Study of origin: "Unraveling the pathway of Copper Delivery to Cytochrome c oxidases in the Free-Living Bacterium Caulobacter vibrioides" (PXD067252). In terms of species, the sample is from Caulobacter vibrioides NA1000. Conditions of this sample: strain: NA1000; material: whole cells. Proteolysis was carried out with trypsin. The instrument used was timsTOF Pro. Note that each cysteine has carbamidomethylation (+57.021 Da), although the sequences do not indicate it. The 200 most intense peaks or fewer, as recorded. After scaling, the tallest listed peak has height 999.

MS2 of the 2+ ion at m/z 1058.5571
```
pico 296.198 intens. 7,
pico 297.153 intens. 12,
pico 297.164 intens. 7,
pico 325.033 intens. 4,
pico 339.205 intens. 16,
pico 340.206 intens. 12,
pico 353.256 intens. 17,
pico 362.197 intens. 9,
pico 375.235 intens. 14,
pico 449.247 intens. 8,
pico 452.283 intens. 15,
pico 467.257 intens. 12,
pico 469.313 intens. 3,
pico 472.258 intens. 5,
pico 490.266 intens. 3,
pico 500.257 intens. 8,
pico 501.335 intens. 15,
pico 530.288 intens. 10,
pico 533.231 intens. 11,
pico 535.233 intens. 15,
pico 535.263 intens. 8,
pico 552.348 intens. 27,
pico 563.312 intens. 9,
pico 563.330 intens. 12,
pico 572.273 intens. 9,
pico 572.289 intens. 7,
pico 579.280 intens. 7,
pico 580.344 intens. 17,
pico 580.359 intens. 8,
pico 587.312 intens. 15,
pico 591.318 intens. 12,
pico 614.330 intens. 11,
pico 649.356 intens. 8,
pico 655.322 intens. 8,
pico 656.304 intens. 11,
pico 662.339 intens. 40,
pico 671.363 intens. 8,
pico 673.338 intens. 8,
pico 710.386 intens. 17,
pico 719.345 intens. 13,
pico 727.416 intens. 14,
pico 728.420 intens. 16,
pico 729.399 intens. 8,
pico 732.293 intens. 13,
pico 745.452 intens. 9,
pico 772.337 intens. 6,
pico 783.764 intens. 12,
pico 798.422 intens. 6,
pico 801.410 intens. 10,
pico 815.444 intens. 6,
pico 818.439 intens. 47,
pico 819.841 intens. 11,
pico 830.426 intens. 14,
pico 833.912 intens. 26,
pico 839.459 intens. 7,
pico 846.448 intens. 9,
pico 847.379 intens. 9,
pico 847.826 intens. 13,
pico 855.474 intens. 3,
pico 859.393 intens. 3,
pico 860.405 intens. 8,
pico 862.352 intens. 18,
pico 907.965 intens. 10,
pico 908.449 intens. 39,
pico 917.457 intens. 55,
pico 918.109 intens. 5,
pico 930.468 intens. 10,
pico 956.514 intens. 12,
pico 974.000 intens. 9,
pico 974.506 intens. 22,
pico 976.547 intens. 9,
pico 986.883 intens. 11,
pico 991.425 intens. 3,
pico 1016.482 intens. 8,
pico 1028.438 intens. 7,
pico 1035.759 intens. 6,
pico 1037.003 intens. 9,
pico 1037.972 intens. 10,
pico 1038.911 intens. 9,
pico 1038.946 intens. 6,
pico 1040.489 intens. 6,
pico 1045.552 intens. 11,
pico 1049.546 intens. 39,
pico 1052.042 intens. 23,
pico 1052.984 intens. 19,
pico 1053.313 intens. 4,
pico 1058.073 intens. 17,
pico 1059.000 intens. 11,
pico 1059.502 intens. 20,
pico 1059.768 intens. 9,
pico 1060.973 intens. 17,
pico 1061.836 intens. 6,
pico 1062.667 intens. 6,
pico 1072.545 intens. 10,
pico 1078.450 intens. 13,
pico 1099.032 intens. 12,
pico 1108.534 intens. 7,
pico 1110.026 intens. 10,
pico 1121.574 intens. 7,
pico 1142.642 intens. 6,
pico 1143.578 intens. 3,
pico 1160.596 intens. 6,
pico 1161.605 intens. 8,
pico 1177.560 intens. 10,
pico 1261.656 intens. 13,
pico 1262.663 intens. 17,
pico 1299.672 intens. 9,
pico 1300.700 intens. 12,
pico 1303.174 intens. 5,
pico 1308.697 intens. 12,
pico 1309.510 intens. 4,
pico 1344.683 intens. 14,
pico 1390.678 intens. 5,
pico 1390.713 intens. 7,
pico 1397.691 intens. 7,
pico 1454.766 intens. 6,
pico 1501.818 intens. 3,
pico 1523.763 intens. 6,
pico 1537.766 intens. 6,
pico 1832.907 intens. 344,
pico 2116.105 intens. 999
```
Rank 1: LGIPAQFQTDAGVGVATQGSAK [90%]
Cleavages seen: 13 of 21 | Source protein: Beta-glucosidase (CCNA_01019, A0A0H3C8F1) | Protein's organism: Caulobacter vibrioides | Measured neutral mass: 2115.100 Da
Fragment matches:
2116.105  prec
1832.907  y_19
818.439  y_9
662.339  y_7
1049.546  prec-H2O^2
908.449  y_19-NH3^2
552.348  a_6
974.506  y_11
580.344  b_6
710.386  b_7-NH3
1262.663  y_14 13C
339.205  int. GIPA
452.283  b_5
727.416  b_7
1261.656  y_14
591.318  y_6
297.153  int. PAQ
956.514  b_9
1045.552  y_12
801.410  y_9-NH3
907.965  y_19-H2O^2
563.312  b_6-NH3
362.197  y_4
1161.605  y_13 13C
572.289  y_13-NH3^2
1160.596  y_13
1454.766  b_15
472.258  y_5-H2O
1143.578  y_13-NH3
490.266  y_5
855.474  b_8